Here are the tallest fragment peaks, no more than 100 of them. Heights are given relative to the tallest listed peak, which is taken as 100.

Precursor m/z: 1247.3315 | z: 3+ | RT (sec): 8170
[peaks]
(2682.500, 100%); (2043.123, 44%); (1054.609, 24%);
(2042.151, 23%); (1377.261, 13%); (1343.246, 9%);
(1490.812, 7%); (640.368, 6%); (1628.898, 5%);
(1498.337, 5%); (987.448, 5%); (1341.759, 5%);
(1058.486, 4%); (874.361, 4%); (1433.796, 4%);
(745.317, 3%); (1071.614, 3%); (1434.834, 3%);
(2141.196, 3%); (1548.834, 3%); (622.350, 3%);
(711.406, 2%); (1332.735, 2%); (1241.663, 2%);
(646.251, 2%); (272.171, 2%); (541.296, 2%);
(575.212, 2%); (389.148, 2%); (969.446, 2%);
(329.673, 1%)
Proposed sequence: AC[Carbamidomethyl]LDDAVELAPGATTLVPTGLAIHIADPSLAAVMLPR, probability 90%
Mods: carbamidomethylation on C2 | Chemical formula: C165H275N43O51S2 | Mass error: +1.0 ppm | Matched intensity: 80% | Bonds covered: 11 of 36 | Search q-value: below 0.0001 | Neutral mass: 3738.973 Da | Stretches of unproven order: A1-D5, P11-L16, P18-I23, H24-D27, P28-L35, P36-R37
Fragment annotation:
272.171  y2
389.148  int(C[Carbamidomethyl]LD)
541.296  int(PGATTL)
575.212  b5
646.251  b6
745.317  b7
874.361  b8
969.446  b9-H2O
987.448  b9
1054.609  y10
1058.486  b10
1071.614  y21++
1241.663  parent-NH3+++
1332.735  y27-H2O++
1341.759  y27++
1377.261  y28++
1433.796  y29++
1490.812  y14
1498.337  y30++
2043.123  y20
2682.500  y27

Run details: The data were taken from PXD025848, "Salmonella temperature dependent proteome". The origin of the sample is Salmonella enterica subsp. enterica serovar Typhimurium str. 14028S. Sample conditions: strain: 14028s (NCTC 12023); genotype: wild type; material: whole cell lysate; treatment: growth temperature 20 °C; medium: LB medium. Protease for the digest: trypsin. MS used: Q Exactive.